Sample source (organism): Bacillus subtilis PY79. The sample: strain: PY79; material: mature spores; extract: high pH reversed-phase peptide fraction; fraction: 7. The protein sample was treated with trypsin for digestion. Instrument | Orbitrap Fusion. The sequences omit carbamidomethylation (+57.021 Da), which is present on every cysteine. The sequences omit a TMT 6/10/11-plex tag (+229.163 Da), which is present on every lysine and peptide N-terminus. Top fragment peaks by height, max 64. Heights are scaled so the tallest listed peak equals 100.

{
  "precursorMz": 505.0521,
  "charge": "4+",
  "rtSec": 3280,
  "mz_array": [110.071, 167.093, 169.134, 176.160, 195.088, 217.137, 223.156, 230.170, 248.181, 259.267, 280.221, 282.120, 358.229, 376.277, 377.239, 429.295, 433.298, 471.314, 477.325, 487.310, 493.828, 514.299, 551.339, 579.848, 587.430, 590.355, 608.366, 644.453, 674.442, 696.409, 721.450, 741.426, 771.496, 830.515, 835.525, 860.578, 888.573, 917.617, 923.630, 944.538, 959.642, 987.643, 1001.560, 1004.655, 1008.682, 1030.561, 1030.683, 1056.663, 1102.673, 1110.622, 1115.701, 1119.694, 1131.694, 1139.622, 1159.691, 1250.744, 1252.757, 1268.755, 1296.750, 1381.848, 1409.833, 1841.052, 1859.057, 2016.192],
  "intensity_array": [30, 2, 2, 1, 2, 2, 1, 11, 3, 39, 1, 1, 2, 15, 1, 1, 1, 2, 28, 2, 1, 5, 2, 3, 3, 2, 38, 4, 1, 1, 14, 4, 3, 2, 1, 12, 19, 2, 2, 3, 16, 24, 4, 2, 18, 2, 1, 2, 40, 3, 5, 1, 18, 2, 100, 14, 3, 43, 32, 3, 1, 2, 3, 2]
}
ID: KGPFVDGHLMTK
Probability correct: 99%
Lower-ranked matches: none
Modified residues: only the fixed ones
Explained intensity: 76%
Protein: Small ribosomal subunit protein uS19 (rpsS, P21476)
Observed mass: 2016.179 Da
Residues the ladder does not order: P3-F4
Matched peaks:
110.071,imm(H)
167.093,GH-28 internal
195.088,GH internal
230.170,whole tag
376.277,y1
477.325,y2
514.299,b10^3
587.430,b1
590.355,y3-18
608.366,y3
644.453,b2
696.409,b9-18^2
721.450,y4
860.578,a4
888.573,b4
959.642,a5
987.643,b5
1030.561,y7
1102.673,b6
1131.694,a7
1159.691,b7
1268.755,a8
1296.750,b8
1381.848,a9
1409.833,b9